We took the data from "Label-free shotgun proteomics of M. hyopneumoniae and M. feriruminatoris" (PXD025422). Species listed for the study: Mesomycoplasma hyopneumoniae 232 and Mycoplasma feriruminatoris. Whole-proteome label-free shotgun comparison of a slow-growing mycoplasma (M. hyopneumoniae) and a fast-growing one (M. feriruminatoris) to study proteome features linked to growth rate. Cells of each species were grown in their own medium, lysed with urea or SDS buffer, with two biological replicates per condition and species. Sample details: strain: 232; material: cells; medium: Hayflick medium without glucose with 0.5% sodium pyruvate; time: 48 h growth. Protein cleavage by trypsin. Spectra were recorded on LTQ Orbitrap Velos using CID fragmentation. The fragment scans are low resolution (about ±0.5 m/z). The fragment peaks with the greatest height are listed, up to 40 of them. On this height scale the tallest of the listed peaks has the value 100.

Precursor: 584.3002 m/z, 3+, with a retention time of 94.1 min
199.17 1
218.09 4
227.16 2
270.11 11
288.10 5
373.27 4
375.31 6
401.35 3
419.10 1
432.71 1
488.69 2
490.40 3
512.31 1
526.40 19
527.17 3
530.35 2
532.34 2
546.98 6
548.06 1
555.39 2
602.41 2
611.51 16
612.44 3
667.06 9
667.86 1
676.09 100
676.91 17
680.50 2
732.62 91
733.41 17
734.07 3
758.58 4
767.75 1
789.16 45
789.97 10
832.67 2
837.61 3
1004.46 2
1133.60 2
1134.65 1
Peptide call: SSLIEEIDDIRFDAK
Confidence: 99%
Formula: C76H123N19O28 | Calculated mass: 1749.8785 Da | Bond coverage: 8 of 14 | Source protein: DNA topoisomerase (ATP-hydrolyzing) (parC, Q602B6) | Residues: 269-283 | Organism: Mesomycoplasma hyopneumoniae | Stretches of unproven order: I10-D13, A14-K15
Fragment annotation:
676.09  y11++
732.62  y12++
789.16  y13++
526.40  y13+++
611.51  y10++
270.11  b3-H2O
667.06  y11-H2O++
546.98  y9++
375.31  y6++
288.10  b3
373.27  a4
758.58  b13-H2O++
218.09  y2
490.40  y8++
401.35  b4
602.41  y10-H2O++